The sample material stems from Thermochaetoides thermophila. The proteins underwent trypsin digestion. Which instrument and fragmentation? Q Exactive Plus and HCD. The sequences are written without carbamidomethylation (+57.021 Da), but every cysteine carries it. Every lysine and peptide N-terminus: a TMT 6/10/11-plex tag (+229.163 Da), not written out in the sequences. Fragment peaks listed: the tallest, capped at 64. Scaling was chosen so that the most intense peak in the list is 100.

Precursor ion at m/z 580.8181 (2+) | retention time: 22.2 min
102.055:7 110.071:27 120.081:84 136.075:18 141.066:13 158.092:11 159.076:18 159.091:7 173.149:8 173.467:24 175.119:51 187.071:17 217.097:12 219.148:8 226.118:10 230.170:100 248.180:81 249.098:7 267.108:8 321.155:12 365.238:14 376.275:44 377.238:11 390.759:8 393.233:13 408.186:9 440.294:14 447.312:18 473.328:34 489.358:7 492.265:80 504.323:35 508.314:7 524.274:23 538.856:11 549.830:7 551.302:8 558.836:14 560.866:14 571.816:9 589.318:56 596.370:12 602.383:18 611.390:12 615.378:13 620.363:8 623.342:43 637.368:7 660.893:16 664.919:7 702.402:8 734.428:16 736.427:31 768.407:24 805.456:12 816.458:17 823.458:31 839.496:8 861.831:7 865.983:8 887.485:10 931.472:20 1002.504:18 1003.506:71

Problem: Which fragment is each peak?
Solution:
immonium Y 136.075
y1-NH3 158.092
y1 175.119
whole tag 230.170
y2-NH3 321.155
a1 365.238
b1 393.233
y3-NH3 408.186
b2 524.274
prec-H2O++ 571.816
b3 623.342
y5 637.368
b4 736.427
y6 768.407
b5 823.458

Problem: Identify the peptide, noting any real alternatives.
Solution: {"YMVISYR": "99%"}

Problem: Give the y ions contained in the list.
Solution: y1, y5 and y6.

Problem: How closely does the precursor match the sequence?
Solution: The theoretical m/z is 580.8204, which gives an error of -4.0 ppm.

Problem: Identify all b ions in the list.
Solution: b1, b2, b3, b4 and b5.

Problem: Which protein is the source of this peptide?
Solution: Putative mRNA transport regulator (Mtr10) protein (CTHT_0038270, G0S8J1, Chaetomium thermophilum), residues 667 to 673.